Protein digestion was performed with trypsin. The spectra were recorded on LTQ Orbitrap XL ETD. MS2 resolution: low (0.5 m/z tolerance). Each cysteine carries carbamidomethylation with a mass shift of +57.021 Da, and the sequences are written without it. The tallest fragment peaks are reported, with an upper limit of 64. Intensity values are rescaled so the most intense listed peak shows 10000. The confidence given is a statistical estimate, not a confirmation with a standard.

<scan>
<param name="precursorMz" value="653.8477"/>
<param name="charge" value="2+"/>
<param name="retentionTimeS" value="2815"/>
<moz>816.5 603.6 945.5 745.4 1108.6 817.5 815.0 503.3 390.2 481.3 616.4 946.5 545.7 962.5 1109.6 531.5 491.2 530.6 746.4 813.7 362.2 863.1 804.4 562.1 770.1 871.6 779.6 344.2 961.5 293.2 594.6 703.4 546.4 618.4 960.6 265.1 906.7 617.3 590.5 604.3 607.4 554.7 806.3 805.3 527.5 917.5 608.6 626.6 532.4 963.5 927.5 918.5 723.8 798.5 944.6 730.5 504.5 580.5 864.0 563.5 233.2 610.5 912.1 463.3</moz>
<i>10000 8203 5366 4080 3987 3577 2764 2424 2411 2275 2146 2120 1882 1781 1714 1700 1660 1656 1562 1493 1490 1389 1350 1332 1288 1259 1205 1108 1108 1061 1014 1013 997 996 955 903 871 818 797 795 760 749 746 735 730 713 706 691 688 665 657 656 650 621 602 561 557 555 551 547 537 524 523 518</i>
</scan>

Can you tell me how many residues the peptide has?
12 amino acid residues.

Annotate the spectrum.
344.2: b(3)-H2O+
362.2: b(3)+
390.2: y(4)+
463.3: a(4)+
491.2: b(4)+
503.3: y(5)+
504.5: y(5)+ iso1
554.7: y(10)++
562.1: b(5)+
603.6: y(11)++
616.4: y(6)+
617.3: y(6)+ iso1
745.4: y(7)+
746.4: y(7)+ iso1
798.5: y(8)-H2O+
804.4: b(7)+
805.3: b(7)+ iso1
816.5: y(8)+
817.5: y(8)+ iso1
917.5: b(8)+
927.5: y(9)-H2O+
945.5: y(9)+
946.5: y(9)+ iso1
1108.6: y(10)+
1109.6: y(10)+ iso1

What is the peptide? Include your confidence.
TPYEAELIATAK
Estimated confidence: 99%

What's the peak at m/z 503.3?
It is y(5)+ at m/z 503.3: the last 5 residues (IATAK), charge 1+.

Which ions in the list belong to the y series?
y4, y5, y6, y7, y8, y9, y10 and y11.

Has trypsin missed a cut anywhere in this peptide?
No site was missed.

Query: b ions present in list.
b3, b4, b5, b7 and b8.